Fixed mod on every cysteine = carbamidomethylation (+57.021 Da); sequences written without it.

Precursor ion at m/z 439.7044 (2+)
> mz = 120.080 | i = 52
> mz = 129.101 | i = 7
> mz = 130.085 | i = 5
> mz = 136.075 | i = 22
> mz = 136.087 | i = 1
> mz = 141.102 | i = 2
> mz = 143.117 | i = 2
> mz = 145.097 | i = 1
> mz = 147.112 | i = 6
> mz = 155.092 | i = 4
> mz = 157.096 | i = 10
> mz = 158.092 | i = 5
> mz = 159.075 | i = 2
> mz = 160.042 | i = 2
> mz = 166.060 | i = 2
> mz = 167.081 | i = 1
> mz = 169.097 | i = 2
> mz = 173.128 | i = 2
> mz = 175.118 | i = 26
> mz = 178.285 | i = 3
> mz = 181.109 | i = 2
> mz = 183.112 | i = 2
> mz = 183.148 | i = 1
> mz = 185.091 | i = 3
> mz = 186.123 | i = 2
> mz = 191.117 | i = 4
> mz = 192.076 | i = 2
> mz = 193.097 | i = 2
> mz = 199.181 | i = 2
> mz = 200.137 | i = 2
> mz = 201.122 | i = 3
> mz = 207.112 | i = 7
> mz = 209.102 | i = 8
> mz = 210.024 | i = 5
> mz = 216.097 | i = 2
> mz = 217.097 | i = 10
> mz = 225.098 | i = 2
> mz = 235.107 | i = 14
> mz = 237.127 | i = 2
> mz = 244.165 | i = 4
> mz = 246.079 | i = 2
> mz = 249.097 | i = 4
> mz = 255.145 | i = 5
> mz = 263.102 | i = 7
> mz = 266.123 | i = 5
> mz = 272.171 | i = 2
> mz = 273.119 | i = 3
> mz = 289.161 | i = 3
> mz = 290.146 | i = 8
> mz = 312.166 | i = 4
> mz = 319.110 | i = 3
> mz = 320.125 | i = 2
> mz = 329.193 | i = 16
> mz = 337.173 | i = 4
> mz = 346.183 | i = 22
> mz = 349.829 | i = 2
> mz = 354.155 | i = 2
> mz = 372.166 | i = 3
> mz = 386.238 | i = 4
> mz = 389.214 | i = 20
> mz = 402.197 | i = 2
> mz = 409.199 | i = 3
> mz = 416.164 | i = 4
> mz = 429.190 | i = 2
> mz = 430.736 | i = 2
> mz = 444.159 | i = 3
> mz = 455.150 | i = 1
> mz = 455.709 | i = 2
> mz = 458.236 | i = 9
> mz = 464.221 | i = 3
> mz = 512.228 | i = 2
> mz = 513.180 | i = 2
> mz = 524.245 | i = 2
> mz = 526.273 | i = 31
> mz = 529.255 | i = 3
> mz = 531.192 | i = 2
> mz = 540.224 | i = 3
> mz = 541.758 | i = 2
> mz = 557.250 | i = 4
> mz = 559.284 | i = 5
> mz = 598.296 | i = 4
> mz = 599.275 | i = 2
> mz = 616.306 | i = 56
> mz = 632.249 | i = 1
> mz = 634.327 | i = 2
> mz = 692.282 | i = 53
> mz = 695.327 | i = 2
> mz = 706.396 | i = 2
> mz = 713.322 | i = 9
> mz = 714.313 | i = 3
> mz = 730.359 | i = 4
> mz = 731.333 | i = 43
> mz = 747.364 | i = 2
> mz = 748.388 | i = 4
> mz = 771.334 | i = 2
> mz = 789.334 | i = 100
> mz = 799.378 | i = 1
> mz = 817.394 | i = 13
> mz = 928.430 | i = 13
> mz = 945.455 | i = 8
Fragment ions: 120.080: imm(F) | 158.092: y1-NH3 | 175.118: y1 | 235.107: a2 | 255.145: y2-NH3 | 263.102: b2 | 272.171: y2 | 312.166: y3-NH3 | 320.125: b3 | 329.193: y3 | 458.236: y4 | 559.284: y5 | 598.296: y6-H2O | 599.275: y6-NH3 | 616.306: y6 | 713.322: y7-H2O | 714.313: y7-NH3 | 731.333: y7
Candidate peptides: {"FDGTEGPR": 0.99}
Modifications: none
Precursor error: +1.4 ppm
Bond coverage: 7 of 7
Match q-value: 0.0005
From protein: La-related protein 1 (Larp1, Q6ZQ58)
Protein positions: 343-350
Species: Mus musculus
Precursor neutral mass: 877.394 Da

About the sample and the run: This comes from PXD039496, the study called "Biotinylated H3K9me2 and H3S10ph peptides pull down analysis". Taxon: Mus musculus. Mouse spermatogonial stem cells were differentiated in vitro for 48 h by co-culture with testicular somatic cells, and lysates were used for pull-down with biotinylated histone H3 peptides. Unmodified H3, H3K9me2 and H3S10ph peptide baits (three replicates each) were compared to identify modification-specific binding proteins. Digest: trypsin. Spectra from Orbitrap Fusion Lumos. Peaks come from MaxQuant's processed lists, in which most multiply charged fragments are given as 1+.